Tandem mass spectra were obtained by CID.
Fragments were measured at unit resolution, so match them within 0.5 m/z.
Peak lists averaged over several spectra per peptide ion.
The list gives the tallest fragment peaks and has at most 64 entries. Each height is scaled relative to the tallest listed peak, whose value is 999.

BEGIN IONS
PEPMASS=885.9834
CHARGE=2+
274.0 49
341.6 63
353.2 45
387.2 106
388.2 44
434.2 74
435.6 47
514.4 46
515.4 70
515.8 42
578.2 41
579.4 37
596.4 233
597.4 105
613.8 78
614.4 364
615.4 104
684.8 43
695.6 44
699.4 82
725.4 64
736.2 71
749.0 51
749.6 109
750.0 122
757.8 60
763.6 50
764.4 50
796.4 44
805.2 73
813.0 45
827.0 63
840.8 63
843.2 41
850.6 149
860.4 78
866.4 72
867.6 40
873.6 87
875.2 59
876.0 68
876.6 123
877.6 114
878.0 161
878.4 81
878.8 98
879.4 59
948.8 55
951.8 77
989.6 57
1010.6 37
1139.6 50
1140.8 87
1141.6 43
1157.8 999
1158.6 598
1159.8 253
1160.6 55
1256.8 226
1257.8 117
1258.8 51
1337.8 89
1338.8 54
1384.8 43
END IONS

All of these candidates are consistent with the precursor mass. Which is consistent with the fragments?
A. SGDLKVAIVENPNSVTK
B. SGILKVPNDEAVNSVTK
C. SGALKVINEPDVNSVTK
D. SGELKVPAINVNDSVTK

SGELKVPAINVNDSVTK, option D.

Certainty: firm, 99%
Matched peaks:
* 274.0 = b3+
* 387.2 = b4+
* 434.2 = y4+
* 515.4 = b5+
* 596.4 = b6-H2O+
* 614.4 = b6+
* 615.4 = b6+ M+1
* 749.6 = y14++
* 764.4 = b8-H2O+
* 876.6 = y8+
* 989.6 = y9+
* 1139.6 = y11-H2O+
* 1140.8 = y11-NH3+
* 1157.8 = y11+
* 1256.8 = y12+
* 1257.8 = y12+ M+1
* 1337.8 = b13+
* 1338.8 = b13+ M+1
* 1384.8 = y13+